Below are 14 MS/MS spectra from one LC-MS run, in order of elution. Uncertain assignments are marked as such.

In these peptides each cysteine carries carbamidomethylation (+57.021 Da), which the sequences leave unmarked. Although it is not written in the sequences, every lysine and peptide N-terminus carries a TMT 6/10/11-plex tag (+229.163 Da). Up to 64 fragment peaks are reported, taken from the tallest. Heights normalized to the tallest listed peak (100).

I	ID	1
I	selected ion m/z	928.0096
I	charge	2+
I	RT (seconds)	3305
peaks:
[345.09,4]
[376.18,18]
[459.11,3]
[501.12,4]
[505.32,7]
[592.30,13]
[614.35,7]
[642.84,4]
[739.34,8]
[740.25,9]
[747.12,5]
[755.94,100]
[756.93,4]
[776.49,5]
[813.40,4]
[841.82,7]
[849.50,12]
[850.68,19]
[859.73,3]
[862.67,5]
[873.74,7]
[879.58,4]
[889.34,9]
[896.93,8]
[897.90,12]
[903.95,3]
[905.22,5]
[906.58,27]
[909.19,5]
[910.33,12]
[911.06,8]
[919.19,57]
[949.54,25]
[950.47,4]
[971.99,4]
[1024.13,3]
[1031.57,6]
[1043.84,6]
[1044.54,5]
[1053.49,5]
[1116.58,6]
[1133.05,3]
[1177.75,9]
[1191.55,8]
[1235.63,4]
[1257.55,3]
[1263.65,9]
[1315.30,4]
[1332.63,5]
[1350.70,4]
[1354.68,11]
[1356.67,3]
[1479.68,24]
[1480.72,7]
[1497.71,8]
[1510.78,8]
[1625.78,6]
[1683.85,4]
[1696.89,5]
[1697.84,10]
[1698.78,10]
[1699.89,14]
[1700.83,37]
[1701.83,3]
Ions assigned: y1 376.18, y2 505.32, y3 592.30, y4 739.34, y6 949.54, y9 1191.55, y10 1354.68, y11 1510.78, y11(2+) 755.94, b1 345.09, b2 501.12, b6 906.58, b9 1263.65, b10 1350.70, b11 1479.68, b11(2+) 740.25, b6-NH3 889.34, b10-H2O 1332.63, a9 1235.63, precursor-H2O(2+) 919.19, y6+i 950.47, b11+i 1480.72
ID: DRYGGQPLFSEK (99%)

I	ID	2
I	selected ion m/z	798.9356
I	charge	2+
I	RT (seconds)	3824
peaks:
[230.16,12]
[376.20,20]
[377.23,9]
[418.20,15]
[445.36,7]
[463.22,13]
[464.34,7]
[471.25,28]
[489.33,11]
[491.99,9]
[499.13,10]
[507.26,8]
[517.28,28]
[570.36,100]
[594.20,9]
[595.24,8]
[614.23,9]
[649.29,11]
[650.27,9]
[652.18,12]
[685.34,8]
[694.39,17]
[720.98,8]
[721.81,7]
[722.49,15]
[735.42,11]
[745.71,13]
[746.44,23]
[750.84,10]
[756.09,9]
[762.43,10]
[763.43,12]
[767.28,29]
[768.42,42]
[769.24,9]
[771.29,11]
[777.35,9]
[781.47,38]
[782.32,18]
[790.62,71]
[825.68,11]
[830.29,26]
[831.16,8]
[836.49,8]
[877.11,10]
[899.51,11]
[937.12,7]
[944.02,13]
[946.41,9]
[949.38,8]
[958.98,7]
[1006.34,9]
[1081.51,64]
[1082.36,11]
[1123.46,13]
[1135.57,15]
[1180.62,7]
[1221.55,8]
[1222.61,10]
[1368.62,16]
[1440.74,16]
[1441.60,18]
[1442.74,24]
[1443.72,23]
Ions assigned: y1 376.20, y4 649.29, y5 762.43, b9 1221.55, y2-H2O 445.36, y2 or a2 463.22
ID: FNTENLGESK (90%)

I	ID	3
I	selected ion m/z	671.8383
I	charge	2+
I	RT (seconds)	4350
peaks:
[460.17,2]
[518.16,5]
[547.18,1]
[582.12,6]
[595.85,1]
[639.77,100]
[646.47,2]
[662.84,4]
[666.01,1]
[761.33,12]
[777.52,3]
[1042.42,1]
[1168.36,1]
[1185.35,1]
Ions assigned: y4 582.12, b5 761.33, precursor-H2O(2+) 662.84
ID: AFVVDM(ox)MER (45%) or AFVVDMM(ox)ER (40%)
These differ only in where the modification sits.

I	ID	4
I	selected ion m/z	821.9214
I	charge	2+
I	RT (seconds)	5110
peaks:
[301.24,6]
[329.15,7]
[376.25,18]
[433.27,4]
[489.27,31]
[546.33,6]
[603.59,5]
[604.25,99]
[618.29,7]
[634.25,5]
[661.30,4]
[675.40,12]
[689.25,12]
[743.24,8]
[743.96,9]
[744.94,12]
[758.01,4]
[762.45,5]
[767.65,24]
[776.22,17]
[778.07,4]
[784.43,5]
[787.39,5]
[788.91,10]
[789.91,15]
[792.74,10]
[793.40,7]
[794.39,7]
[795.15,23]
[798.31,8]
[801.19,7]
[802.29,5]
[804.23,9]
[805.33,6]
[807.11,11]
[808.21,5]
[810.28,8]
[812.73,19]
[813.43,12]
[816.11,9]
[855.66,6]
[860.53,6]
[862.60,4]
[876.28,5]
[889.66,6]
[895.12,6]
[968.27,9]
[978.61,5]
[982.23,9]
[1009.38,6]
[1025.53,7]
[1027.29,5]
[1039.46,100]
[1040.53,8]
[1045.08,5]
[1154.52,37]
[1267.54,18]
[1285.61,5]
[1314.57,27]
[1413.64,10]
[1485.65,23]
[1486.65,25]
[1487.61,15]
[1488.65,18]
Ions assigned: y1 376.25, y3 618.29, y4 675.40, y7 1039.46, y8 1154.52, y9 1314.57, b1 329.15, b3 604.25, b4 661.30, b6 968.27, b7 1025.53, b9 1267.54, a1 301.24, a5 793.40, b2 or y2 489.27, precursor-H2O(2+) 812.73, y7+i 1040.53
ID: VCDGCFGELK (99%)

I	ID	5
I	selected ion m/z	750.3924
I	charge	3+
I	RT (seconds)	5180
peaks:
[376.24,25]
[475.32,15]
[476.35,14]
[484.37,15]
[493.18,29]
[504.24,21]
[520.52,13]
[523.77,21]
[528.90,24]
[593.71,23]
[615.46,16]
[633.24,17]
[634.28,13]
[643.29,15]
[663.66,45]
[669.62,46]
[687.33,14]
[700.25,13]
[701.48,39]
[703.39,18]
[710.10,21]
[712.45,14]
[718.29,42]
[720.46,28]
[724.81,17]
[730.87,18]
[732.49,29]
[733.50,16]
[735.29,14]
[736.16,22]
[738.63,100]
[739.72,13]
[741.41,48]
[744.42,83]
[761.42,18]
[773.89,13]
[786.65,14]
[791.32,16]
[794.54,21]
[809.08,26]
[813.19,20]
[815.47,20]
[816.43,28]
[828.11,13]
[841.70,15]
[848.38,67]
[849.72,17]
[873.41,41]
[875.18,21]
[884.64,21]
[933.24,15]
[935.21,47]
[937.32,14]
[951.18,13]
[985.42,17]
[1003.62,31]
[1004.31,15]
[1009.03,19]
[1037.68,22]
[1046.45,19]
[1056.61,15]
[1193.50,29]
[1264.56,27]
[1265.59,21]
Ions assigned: y1 376.24, y2 504.24, y4 761.42, y5 848.38, y6 985.42, y6(2+) 493.18, y7 1056.61, y7(2+) 528.90, y8(2+) 593.71, y10(2+) 700.25, y11(2+) 773.89, b4 703.39, b8 1193.50, b9 1264.56, b10(2+) 701.48, b12(2+) 809.08, b13(2+) 873.41, b14(2+) 937.32, b7-H2O 1046.45, b7-H2O(2+) 523.77, y3 or b9(2+) 633.24, precursor-H2O(3+) 744.42, b9+i 1265.59
ID: AECLFTLEAHSQEQK (99%)

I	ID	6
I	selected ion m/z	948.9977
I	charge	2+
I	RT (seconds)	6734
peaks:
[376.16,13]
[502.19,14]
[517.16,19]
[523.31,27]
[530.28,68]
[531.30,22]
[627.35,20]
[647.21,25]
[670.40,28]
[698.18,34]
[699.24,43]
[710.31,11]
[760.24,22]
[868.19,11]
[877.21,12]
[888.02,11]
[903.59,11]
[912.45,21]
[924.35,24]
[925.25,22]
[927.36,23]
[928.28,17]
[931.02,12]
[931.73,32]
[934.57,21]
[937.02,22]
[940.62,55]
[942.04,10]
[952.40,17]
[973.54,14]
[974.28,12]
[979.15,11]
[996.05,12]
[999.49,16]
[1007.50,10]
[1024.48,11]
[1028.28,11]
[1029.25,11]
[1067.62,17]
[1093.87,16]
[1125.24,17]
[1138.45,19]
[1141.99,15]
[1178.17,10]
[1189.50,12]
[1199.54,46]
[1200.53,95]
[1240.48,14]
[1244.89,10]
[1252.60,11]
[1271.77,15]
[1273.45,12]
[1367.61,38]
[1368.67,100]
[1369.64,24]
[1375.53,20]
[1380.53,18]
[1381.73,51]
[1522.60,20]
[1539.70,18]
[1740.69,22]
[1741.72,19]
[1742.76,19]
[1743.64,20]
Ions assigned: y1 376.16, y2 523.31, y5 973.54, y7 1199.54, y9 1367.61, b3 530.28, b5 698.18, b7 924.35, y8-H2O 1252.60, a3 502.19, b3+i 531.30
ID: EGNPAPEYTWFK (98%)

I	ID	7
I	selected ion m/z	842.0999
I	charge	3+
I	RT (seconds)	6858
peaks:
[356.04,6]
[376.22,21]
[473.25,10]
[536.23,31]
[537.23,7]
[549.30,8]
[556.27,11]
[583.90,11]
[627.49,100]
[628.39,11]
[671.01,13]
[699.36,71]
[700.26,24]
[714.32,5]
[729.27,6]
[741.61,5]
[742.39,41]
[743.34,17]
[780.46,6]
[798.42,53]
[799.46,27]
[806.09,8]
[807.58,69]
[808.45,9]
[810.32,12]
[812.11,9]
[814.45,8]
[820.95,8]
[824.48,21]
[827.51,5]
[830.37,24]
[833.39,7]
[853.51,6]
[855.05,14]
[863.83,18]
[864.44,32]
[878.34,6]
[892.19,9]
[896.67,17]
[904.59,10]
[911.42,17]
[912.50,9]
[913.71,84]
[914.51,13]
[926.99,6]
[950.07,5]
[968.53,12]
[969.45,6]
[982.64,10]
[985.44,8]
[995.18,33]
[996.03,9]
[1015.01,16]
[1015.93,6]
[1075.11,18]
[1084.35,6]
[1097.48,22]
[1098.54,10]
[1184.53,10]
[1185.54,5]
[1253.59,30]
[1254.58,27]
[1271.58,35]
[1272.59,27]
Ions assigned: y1 376.22, y2 536.23, y3 699.36, y4 798.42, y5 911.42, y8 1253.59, y9(2+) 671.01, y13(2+) 892.19, y15(2+) 985.44, b4 556.27, b6 742.39, b8 968.53, b9 1097.48, b9(2+) 549.30, b10 1184.53, b11 1271.58, b14(2+) 807.58, b15(2+) 863.83, b16(2+) 913.71, b17(2+) 995.18, b18(2+) 1075.11, y4-H2O 780.46, b10-H2O(2+) 583.90, b15-H2O(2+) 855.05, b16-H2O(2+) 904.59, y2+i 537.23, y3+i 700.26, b6+i 743.34, y4+i 799.46, y5+i 912.50, b8+i 969.45, b9+i 1098.54, b10+i 1185.54, y8+i 1254.58, b11+i 1272.59
ID: AVGVADPEESSPNMIVYCK (99%)

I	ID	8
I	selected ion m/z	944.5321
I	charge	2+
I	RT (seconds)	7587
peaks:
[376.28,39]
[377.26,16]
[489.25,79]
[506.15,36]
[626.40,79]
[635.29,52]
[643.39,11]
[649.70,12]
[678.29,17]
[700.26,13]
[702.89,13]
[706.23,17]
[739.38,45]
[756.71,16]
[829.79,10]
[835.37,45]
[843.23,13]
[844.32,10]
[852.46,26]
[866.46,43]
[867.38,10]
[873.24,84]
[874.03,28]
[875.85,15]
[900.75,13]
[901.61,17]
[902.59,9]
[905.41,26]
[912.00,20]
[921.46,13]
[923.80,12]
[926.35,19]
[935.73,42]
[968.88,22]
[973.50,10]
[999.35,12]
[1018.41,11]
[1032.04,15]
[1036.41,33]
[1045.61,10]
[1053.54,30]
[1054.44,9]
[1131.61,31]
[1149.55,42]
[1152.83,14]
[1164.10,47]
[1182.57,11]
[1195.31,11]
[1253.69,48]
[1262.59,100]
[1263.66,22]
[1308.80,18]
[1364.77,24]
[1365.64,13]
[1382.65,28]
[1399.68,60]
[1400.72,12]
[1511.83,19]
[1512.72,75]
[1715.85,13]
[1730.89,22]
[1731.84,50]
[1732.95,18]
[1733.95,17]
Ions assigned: y1 376.28, y2 489.25, y3 626.40, y4 739.38, y5 852.46, y7 1053.54, y8 1182.57, y9 1253.69, y11 1511.83, b2 506.15, b3 635.29, b4 706.23, b5 835.37, b7 1036.41, b8 1149.55, b9 1262.59, b10 1399.68, b10(2+) 700.26, b11 1512.72, y10-H2O 1364.77, b7-H2O 1018.41, a4 678.29, y6-H2O or a6 921.46, y10 or b10-NH3 1382.65, precursor-H2O(2+) 935.73, y7+i 1054.44, b9+i 1263.66, y10-H2O+i 1365.64, b10+i 1400.72
ID: FEEAENSLLHLK (99%)

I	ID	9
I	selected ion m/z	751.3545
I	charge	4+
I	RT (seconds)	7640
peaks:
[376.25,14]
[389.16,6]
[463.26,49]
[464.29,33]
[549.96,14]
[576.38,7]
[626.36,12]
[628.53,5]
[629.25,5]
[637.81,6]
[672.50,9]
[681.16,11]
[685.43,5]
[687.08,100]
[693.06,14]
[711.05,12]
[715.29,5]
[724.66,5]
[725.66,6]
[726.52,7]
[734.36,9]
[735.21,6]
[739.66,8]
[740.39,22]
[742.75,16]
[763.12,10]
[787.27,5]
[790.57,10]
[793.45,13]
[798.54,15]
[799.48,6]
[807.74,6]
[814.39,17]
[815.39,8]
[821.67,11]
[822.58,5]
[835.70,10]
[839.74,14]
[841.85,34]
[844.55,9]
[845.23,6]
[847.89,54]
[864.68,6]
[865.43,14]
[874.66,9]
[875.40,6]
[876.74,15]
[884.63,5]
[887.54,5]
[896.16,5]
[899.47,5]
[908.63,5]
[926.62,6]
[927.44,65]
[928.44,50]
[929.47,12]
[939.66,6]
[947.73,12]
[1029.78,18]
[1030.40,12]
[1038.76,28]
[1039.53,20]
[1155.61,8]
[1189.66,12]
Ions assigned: y1 376.25, y2 463.26, y3 626.36, y9(2+) 637.81, y10(2+) 681.16, y11(2+) 763.12, y12(2+) 844.55, y13(2+) 908.63, y15(2+) 1038.76, b5 814.39, b6 927.44, b11(2+) 821.67, b5+i 815.39
ID: EDGPWIPYQYYSGSCENTYSK (99%)

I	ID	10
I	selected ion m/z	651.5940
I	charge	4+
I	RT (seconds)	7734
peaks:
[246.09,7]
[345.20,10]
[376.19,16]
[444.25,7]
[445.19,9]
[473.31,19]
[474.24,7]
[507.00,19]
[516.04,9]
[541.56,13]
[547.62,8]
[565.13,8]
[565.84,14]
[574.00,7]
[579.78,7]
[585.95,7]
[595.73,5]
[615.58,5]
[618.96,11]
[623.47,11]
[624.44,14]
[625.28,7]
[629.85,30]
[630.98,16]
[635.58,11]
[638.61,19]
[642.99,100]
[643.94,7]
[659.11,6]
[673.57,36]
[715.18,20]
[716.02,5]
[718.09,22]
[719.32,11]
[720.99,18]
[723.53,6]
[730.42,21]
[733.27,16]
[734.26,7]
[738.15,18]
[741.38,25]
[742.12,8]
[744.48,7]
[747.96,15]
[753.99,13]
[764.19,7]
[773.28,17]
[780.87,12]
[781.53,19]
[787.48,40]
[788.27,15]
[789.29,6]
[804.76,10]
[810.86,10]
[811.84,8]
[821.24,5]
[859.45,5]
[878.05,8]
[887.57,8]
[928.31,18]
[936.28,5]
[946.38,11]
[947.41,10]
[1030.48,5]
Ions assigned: y2 246.09, y3 345.20, y8 946.38, y12(2+) 673.57, y13(2+) 738.15, y14(2+) 787.48, y17(2+) 936.28, b5 733.27, b8 1030.48, b13(2+) 773.28, b15-H2O(2+) 878.05, b5+i 734.26
ID: IESSSPTVVEGQTLDLNCVVAR (90%)

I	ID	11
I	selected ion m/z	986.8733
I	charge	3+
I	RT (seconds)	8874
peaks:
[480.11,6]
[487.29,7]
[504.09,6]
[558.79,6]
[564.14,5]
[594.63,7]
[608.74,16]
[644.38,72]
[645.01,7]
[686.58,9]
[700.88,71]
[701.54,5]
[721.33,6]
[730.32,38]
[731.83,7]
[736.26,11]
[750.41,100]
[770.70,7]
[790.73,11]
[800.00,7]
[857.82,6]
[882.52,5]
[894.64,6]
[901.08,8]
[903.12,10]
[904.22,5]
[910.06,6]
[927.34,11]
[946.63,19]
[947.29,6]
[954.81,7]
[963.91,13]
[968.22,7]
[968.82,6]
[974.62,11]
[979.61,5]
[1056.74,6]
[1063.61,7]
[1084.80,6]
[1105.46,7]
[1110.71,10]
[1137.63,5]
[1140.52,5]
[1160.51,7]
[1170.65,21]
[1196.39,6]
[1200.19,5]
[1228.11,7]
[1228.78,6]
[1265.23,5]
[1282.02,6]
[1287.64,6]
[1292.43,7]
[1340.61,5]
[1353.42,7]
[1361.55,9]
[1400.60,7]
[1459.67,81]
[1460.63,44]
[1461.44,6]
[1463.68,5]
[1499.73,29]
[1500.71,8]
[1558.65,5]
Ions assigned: y2 504.09, y7 1105.46, y10 1459.67, y10(2+) 730.32, y11 1558.65, b8(2+) 608.74, b9 1287.64, b9(2+) 644.38, b10 1400.60, b10(2+) 700.88, b11 1499.73, b11(2+) 750.41, b14(2+) 927.34, b16(2+) 1056.74, b18(2+) 1170.65, b19(2+) 1228.11, y10+i 1460.63, b11+i 1500.71
ID: RNIPPYFVALVPQEEELDDQK (90%)

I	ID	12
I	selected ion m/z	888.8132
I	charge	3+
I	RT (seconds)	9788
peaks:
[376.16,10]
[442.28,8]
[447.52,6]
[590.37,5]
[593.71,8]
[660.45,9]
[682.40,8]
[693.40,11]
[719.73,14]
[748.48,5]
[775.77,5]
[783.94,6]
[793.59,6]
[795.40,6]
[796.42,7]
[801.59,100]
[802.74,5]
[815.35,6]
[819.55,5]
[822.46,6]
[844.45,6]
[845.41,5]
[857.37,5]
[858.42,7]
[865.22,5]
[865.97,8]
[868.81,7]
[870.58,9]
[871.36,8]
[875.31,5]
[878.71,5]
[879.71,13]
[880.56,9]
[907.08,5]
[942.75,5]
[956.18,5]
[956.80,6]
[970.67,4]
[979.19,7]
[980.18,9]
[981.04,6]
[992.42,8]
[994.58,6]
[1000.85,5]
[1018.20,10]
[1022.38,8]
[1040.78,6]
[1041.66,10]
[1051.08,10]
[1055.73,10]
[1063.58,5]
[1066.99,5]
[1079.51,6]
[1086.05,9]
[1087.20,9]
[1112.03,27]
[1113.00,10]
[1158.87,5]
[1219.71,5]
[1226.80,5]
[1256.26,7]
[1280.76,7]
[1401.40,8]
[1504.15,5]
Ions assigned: y4 442.28, y8 796.42, y12 1226.80, b11(2+) 719.73, b12(2+) 748.48, b18(2+) 1055.73, b19(2+) 1112.03
ID: LELGHNPLTYAGEEDGLALPGLR (90%)

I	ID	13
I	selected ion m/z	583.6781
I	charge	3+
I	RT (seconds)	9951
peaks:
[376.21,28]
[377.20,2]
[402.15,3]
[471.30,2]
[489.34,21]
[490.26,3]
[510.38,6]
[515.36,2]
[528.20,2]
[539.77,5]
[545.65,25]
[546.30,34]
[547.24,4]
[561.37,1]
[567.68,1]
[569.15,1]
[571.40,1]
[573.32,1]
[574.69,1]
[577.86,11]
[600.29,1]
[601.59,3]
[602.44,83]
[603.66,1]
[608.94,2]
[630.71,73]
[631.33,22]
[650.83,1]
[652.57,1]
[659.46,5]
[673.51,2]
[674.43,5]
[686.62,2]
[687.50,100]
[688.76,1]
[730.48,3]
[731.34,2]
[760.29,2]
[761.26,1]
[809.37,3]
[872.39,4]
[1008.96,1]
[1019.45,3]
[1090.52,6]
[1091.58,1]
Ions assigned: y1 376.21, y2 489.34, y3 546.30, y4 659.46, y5 730.48, b6 872.39, b7 1019.45, b7(2+) 510.38, b8 1090.52, b8(2+) 545.65, b9(2+) 602.44, b10(2+) 630.71, b11(2+) 687.50, precursor-H2O(3+) 577.86, y1+i 377.20, y2+i 490.26, y3+i 547.24, y5+i 731.34, b8+i 1091.58
ID: DEGVELFAIGIK (90%)

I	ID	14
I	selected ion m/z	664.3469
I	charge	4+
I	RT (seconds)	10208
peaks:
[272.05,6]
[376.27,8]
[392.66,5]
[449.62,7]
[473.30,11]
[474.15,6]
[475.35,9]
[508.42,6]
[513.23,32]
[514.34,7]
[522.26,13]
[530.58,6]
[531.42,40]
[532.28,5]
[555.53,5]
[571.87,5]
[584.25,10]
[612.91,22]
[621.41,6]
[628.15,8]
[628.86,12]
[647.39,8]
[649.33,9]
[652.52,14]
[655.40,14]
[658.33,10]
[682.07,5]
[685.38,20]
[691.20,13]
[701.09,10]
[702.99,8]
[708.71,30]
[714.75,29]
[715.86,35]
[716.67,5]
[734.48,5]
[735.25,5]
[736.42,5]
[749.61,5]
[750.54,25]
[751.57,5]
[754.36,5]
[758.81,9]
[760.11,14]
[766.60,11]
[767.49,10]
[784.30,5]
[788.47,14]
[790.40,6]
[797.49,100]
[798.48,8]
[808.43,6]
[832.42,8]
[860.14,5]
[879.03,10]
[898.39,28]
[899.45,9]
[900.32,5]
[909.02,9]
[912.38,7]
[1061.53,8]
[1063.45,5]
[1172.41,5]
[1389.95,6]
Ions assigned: y5 513.23, y6 584.25, y7 685.38, y8 832.42, y13(2+) 658.33, y14(2+) 715.86, y15(2+) 797.49, y16(2+) 879.03, b5 784.30, b7 898.39, b8 1061.53, b8(2+) 531.42, b9(2+) 612.91, y13-H2O(2+) 649.33, y15-H2O(2+) 788.47, y5+i 514.34, b7+i 899.45
ID: VLLNDGGYYDPETGVFTAPLAGR (90%)

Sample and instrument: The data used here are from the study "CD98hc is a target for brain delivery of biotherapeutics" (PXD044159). Species of origin: Homo sapiens. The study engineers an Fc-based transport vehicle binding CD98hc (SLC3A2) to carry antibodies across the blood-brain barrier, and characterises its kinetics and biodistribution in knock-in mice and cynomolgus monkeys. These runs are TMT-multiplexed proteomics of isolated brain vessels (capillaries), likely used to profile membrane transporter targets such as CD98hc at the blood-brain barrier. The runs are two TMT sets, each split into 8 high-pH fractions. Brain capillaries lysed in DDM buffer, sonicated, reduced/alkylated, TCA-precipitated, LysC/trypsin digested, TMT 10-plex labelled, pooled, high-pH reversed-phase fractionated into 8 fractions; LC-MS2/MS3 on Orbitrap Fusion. The proteins underwent trypsin digestion. Fragmentation was carried out by CID, with Orbitrap Fusion as the instrument. MS2 resolution: low (0.5 m/z tolerance).